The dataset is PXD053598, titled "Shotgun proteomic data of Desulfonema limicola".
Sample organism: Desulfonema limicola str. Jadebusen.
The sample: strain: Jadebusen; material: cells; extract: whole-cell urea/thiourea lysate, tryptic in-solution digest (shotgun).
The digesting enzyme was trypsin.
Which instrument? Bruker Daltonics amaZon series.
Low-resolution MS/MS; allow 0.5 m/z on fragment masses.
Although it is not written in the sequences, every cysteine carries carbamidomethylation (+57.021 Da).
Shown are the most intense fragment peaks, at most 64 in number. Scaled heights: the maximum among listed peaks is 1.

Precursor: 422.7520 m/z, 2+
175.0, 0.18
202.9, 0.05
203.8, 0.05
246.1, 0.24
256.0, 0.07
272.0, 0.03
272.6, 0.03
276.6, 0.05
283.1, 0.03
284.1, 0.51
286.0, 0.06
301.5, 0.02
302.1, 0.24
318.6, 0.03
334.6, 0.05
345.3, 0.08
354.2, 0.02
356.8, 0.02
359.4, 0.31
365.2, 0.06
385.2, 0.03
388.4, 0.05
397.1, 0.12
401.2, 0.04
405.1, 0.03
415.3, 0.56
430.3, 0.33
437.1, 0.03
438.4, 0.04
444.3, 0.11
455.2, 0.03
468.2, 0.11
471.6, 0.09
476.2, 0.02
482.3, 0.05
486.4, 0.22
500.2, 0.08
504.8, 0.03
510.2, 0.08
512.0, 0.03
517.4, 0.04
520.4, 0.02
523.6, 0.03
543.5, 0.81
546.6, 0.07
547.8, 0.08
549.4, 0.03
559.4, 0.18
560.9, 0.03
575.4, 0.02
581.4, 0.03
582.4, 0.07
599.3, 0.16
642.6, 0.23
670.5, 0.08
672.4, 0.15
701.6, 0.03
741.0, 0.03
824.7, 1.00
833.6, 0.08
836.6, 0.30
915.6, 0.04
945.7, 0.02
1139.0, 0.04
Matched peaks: y2 246.1 | y3 359.4 | y4 430.3 | y5 543.5 | y6 642.6 | b3 302.1 | b4 415.3 | b5 486.4 | b6 599.3 | b7 670.5 | b3-H2O 284.1 | b4-H2O 397.1 | b5-H2O 468.2 | b6-H2O 581.4 | y1 or a2 175.0
Proposed peptide: DSVIALAR [0.99]
Chemical formula: C36H65N11O12; Calculated monoisotopic mass: 843.4814 Da; Backbone bonds with an ion: 6 of 7; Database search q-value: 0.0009; Protein: Branched-chain-amino-acid aminotransferase (ilvE2, A0A975GKB3); Species: Desulfonema limicola; Measured neutral mass: 843.489 Da